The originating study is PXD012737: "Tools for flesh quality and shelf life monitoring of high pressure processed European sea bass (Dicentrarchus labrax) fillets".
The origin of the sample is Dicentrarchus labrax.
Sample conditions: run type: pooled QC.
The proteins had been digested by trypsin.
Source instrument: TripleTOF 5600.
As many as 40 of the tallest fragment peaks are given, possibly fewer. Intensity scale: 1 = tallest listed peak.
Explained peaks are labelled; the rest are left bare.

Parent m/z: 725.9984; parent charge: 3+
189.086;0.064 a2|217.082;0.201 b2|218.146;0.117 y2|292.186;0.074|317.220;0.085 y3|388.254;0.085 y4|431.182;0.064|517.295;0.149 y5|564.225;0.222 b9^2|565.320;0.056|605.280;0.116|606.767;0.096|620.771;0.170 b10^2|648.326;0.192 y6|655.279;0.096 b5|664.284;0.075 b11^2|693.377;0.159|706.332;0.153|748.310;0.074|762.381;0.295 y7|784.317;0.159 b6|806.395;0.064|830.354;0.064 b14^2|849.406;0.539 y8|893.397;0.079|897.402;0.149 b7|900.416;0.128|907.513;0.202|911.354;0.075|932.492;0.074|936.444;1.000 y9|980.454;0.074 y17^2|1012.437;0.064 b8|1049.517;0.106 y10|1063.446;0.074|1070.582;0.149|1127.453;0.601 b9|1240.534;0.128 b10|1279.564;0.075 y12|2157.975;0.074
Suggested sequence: SEYKM(ox)EIDDLSSNMEAVAK (confident)
Formula: C90H146N22O36S2
Intensity explained: 73%
Bonds covered: 14 of 18
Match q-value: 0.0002
Observed mass: 2174.973 Da
Residues whose order the peaks leave open: S1-E2, Y3-M5, A18-K19